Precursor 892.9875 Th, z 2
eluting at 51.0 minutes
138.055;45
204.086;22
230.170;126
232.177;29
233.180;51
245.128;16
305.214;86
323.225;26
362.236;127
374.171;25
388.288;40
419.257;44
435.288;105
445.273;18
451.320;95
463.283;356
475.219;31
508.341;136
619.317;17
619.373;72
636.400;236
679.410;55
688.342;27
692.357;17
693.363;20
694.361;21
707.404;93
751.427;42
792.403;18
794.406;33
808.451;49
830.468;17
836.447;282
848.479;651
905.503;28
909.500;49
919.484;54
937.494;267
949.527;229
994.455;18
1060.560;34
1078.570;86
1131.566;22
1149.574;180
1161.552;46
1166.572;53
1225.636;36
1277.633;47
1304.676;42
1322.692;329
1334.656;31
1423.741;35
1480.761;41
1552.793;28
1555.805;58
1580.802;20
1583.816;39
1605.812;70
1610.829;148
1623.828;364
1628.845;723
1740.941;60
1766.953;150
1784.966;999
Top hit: (tmtpro)-GTPFETPDQGK(tmtpro)
Certainty: 99%
Modifications: a TMTpro tag on the N-terminus and a TMTpro tag on K11; Formula: C67[13C]14H127N15[15N]4O25; Monoisotopic mass: 1783.9602 Da; Cleavages seen: 10 of 10; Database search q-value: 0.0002
Assignments: 451.32: y1 | 508.34: y2 | 636.40: y3 | 751.43: y4 | 848.48: y5 | 949.53: y6 | 1078.57: y7 | 1225.64: y8 | 1322.69: y9 | 1423.74: y10 | 362.24: b1 | 463.28: b2 | 707.40: b4 | 836.45: b5 | 937.49: b6 | 1149.57: b8 | 1277.63: b9 | 1334.66: b10 | 619.37: y3-NH3 | 830.47: y5-H2O | 1060.56: y7-H2O | 1304.68: y9-H2O | 445.27: b2-H2O | 919.48: b6-H2O | 1131.57: b8-H2O | 435.29: a2 | 679.41: a4 | 808.45: a5 | 909.50: a6 | 1784.97: parent | 245.13: internal-PF | 374.17: internal-PFE | 475.22: internal-TPFE | 305.21: tag ion

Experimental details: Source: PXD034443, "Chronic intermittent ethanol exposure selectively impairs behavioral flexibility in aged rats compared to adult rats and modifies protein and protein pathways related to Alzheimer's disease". Sample source (organism): Rattus norvegicus. The sample: material: hippocampus; time: young adult (8 weeks old at start); tmt mix: ethanol gavage and water gavage rats; fraction: 23. Proteins were cut into peptides with trypsin. The instrument in this experiment was Q Exactive HF.